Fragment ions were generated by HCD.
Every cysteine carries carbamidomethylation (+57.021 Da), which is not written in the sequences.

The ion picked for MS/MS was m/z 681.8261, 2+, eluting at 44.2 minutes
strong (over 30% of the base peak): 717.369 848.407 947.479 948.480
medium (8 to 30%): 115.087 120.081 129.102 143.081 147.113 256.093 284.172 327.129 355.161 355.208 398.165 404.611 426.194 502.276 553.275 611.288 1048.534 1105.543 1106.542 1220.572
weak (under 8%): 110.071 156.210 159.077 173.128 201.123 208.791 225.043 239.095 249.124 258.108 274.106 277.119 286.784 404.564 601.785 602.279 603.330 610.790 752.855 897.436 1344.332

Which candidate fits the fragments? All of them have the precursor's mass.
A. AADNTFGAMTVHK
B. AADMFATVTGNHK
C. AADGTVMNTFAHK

C, namely AADGTVMNTFAHK. b and y ions matched to peaks: 8 for A, 8 for B and 14 for C.

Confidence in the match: very high
Fragment ions: [(147.113, "y1"), (284.172, "y2"), (355.208, "y3"), (502.276, "y4"), (603.330, "y5"), (717.369, "y6"), (848.407, "y7"), (947.479, "y8"), (1105.543, "y10"), (553.275, "y10^2"), (1220.572, "y11"), (610.790, "y11^2"), (143.081, "b2"), (258.108, "b3"), (129.102, "y1-H2O"), (601.785, "y11-H2O^2"), (602.279, "y11-NH3^2"), (398.165, "b5-H2O"), (115.087, "a2"), (159.077, "internal GT"), (173.128, "internal TV-CO"), (201.123, "internal TV"), (249.124, "internal TF"), (110.071, "imm(H)"), (120.081, "imm(F)"), (611.288, "y11^2 iso1"), (948.480, "y8 iso1"), (1106.542, "y10 iso1")]